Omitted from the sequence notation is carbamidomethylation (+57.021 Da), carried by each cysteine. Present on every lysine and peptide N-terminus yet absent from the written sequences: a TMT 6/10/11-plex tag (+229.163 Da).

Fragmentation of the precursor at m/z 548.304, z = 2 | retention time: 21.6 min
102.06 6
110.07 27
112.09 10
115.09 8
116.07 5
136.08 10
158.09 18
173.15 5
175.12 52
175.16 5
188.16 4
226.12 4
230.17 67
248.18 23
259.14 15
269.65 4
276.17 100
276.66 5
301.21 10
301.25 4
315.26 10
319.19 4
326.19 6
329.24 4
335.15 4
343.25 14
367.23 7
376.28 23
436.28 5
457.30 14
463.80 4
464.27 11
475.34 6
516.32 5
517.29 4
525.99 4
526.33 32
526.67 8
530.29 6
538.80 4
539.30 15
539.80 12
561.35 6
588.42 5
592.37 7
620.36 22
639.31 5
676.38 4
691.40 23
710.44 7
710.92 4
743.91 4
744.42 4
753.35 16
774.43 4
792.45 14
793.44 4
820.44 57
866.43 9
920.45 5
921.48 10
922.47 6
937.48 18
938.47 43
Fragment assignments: 175.12 is y1 | 276.17 is y2 | 639.31 is y5 | 753.35 is y6 | 343.25 is b1 | 457.30 is b2 | 620.36 is b3 | 691.40 is b4 | 820.44 is b5 | 921.48 is b6 | 158.09 is y1-NH3 | 259.14 is y2-NH3 | 315.26 is a1 | 592.37 is a3 | 792.45 is a5 | 539.30 is precursor-H2O++ | 539.80 is precursor-NH3++ | 102.06 is Imm-E | 112.09 is Imm-R-NH3 | 136.08 is Imm-Y | 230.17 is cleaved tag
Suggested sequence: LNYAETR (95%)
Modifications: only the fixed ones; Elemental formula: C45[13C]4H79N12[15N]O15; Theoretical neutral mass: 1094.5923 Da; Bonds covered: 6 of 6; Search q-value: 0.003; Protein match: Protein kinase C-binding protein NELL1 (Nell1, Q62919); Position in protein: 254-260; Organism: Rattus norvegicus; Order not shown by the fragments: none

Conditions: The sample material stems from Rattus norvegicus. The sample: material: adenohypophysis; multiplexed conditions: negative control and GnRH (gonadorelin) treated. The digest was prepared with trypsin. Instrument: Q Exactive HF, HCD.